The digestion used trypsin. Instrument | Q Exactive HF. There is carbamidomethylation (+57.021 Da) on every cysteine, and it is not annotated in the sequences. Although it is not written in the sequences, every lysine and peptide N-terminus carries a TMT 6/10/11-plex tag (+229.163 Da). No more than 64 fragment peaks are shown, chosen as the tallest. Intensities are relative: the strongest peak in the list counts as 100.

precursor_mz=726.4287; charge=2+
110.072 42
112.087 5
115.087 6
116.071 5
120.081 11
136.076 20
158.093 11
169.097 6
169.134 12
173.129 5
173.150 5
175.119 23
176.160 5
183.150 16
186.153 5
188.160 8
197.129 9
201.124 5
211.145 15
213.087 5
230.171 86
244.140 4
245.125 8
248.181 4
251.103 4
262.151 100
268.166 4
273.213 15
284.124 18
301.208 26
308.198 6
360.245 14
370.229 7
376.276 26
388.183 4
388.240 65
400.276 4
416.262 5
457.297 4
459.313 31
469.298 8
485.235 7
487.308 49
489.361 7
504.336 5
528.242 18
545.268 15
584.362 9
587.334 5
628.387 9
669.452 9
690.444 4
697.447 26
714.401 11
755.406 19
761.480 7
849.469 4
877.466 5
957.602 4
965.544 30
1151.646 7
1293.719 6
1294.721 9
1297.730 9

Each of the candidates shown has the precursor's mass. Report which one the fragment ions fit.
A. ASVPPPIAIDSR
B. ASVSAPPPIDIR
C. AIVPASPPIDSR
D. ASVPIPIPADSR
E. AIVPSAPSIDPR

Answer D: ASVPIPIPADSR.

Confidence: 99%
Assignments: y1 175.119, y2 262.151, y5 545.268, y7 755.406, y9 965.544, y11 1151.646, b1 301.208, b2 388.240, b3 487.308, b4 584.362, b5 697.447, y1-NH3 158.093, y2-H2O 244.140, y2-NH3 245.125, y5-NH3 528.242, b2-H2O 370.229, b3-H2O 469.298, a1 273.213, a2 360.245, a3 459.313, a5 669.452, internal-PA 169.097, internal-VP-CO 169.134, internal-PI-CO 183.150, internal-VP 197.129, internal-PI 211.145, internal-PAD 284.124, internal-PIP 308.198, immonium R-NH3 112.087, tag ion 230.171